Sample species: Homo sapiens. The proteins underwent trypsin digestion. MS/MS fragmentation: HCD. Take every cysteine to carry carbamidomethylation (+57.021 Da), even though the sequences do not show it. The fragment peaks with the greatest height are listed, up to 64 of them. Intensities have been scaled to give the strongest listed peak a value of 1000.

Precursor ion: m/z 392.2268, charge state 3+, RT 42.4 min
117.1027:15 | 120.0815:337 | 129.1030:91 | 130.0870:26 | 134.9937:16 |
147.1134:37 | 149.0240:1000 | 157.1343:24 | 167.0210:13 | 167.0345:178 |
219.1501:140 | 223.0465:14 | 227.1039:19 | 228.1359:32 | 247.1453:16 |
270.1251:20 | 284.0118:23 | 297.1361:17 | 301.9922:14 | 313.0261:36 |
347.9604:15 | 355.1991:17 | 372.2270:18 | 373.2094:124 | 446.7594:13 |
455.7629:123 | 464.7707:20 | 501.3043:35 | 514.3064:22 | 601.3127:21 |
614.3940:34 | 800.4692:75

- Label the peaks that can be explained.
  m/z 147.1134: y1 +K
m/z 373.2094: y3 +PQ(deam)
m/z 501.3043: y4 +K
m/z 614.3940: y5 +L
m/z 800.4692: y6 +W
m/z 464.7707: y7++ +Q
m/z 514.3064: y8++ +V
m/z 247.1453: b2 +FV
m/z 129.1030: y1-H2O
m/z 130.0870: y1-NH3
m/z 355.1991: y3-H2O
m/z 219.1501: a2
m/z 120.0815: imm F

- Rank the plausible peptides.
  FVQWLKPQ(deam)K, 0.99

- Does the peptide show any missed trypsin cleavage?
  No site was missed.

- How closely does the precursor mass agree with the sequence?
  Referenced to the computed m/z of 392.2255, the error is +3.3 ppm.